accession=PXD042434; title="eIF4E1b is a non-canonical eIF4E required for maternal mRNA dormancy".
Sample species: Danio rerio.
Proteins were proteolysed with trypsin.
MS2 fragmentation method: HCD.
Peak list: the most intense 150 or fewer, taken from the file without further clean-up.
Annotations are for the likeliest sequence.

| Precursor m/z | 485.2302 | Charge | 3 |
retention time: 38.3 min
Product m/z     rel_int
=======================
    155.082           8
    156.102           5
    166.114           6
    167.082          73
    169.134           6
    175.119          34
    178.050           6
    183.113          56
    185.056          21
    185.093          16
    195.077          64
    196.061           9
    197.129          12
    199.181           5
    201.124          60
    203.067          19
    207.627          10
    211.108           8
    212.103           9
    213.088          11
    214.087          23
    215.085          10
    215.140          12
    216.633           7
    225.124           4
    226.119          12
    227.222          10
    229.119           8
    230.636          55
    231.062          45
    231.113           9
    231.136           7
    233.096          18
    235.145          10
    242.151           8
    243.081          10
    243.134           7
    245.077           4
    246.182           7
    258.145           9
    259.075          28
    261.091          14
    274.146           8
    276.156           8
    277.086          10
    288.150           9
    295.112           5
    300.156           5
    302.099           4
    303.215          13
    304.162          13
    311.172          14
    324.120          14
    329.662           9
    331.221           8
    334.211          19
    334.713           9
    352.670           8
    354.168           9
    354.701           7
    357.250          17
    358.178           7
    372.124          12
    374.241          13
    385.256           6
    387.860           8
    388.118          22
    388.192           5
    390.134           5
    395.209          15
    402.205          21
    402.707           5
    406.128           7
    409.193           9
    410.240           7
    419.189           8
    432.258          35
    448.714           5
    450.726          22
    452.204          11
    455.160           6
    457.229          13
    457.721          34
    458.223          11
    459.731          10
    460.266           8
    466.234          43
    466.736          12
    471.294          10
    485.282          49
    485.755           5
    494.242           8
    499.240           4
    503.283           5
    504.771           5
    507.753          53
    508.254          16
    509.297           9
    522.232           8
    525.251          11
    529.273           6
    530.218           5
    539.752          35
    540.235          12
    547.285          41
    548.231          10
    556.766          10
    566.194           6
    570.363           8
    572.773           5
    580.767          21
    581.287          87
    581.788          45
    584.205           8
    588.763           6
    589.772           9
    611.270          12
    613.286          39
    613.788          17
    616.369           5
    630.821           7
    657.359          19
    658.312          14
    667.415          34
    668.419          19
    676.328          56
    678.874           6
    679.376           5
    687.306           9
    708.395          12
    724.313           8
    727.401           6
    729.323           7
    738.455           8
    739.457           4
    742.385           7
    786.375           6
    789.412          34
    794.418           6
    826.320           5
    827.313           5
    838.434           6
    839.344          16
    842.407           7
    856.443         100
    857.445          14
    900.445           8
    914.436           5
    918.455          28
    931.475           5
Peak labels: {"581.287": "y9-CH4SO++", "201.124": "a2", "230.636": "y3++", "507.753": "y8-CH4SO++", "581.788": "y9-CH4SO++ iso1", "466.234": "y7++", "613.286": "y9++", "539.752": "y8++", "457.721": "y7-NH3++", "175.119": "y1", "402.205": "y6++", "613.788": "y9++ iso1", "508.254": "y8-CH4SO++ iso1", "457.229": "y7-H2O++", "466.736": "y7++ iso1", "458.223": "y7-NH3++ iso1", "687.306": "y5-NH3", "409.193": "y9+++", "288.150": "y4++", "352.670": "y5++", "331.221": "y2", "460.266": "y3", "211.108": "b2-H2O", "229.119": "b2", "231.136": "y3++ iso1", "358.178": "b3-H2O", "786.375": "y6-NH3", "166.114": "y2++", "530.218": "EDER internal", "914.436": "y7-NH3", "402.707": "y6++ iso1"}
Leading candidate: EVFM[+15.9949]QVEDERR (near certain, 99%)
Formula: C60H96N18O22S
Matched intensity: 29%
Cleavages seen: 9 of 10
Source protein: Myosin-10 isoform X1 (myh10, A0A8M3BA62)
Protein's organism: Danio rerio
Observed mass: 1452.669 Da
Order taken from the database: E1-V2